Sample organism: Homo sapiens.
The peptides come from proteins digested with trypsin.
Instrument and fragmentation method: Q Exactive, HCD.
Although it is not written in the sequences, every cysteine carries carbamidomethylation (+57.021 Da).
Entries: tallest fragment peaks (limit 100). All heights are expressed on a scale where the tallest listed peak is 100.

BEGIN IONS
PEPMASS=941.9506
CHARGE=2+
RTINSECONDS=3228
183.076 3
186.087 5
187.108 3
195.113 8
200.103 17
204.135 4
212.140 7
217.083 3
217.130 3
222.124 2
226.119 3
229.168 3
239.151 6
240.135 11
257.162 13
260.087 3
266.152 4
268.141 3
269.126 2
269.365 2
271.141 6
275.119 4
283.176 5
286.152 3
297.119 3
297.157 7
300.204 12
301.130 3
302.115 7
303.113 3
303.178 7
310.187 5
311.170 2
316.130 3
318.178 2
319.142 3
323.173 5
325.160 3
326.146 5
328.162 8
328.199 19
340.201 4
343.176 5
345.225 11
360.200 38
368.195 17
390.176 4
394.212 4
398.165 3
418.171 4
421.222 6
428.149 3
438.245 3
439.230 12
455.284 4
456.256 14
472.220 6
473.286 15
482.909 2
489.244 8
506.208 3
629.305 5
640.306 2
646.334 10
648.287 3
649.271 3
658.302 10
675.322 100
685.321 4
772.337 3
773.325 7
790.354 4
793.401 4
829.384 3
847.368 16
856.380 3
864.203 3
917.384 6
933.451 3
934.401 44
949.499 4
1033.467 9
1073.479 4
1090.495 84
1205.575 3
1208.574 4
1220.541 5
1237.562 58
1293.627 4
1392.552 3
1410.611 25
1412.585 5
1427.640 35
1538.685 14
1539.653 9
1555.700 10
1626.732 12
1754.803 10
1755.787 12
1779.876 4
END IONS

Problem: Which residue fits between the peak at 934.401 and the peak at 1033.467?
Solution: Gap: 99.066 | Match: valine (V) | Residue mass: 99.068

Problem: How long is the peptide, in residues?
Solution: It has 17 residues.

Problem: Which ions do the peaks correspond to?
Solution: 186.087 (internal GQ), 187.108 (internal VS), 200.103 (internal AQ), 229.168 (a3+), 239.151 (b3-H2O+), 240.135 (b3-NH3+), 257.162 (b3+), 260.087 (internal SGD), 271.141 (internal AAQ), 286.152 (y2-NH3+), 300.204 (a4+), 302.115 (internal DW), 303.178 (y2+), 310.187 (b4-H2O+), 311.170 (b4-NH3+), 316.130 (internal WE), 319.142 (internal QW[+3.9949]), 328.162 (internal GAAQ), 328.199 (b4+), 343.176 (y3-NH3+), 360.200 (y3+), 390.176 (internal AQW[+3.9949]), 438.245 (b5-H2O+), 439.230 (b5-NH3+), 456.256 (b5+), 472.220 (y4-NH3+), 489.244 (y4+), 629.305 (b6-NH3+), 646.334 (b6+), 658.302 (y5-NH3+), 675.322 (y5+), 772.337 (y6-H2O+), 773.325 (y6-NH3+), 790.354 (y6+), 793.401 (b7+), 847.368 (y7+), 917.384 (y8-NH3+), 934.401 (y8+), 949.499 (b9+), 1033.467 (y9+), 1073.479 (y10-NH3+), 1090.495 (y10+), 1208.574 (b12+), 1220.541 (y11-NH3+), 1237.562 (y11+), 1410.611 (y12-NH3+), 1427.640 (y12+), 1538.685 (y13-NH3+), 1555.700 (y13+), 1626.732 (y14+), 1754.803 (y16+)

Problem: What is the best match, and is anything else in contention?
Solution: KGAAQW[+3.9949]FGVSGDWEGQR
Estimated probability: 90%

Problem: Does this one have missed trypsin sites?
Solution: Missed cleavages: 1; C-terminal to K1.

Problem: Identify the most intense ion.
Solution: Peak at m/z 675.322, assigned y5+: the last 5 residues (WEGQR), charge 1+.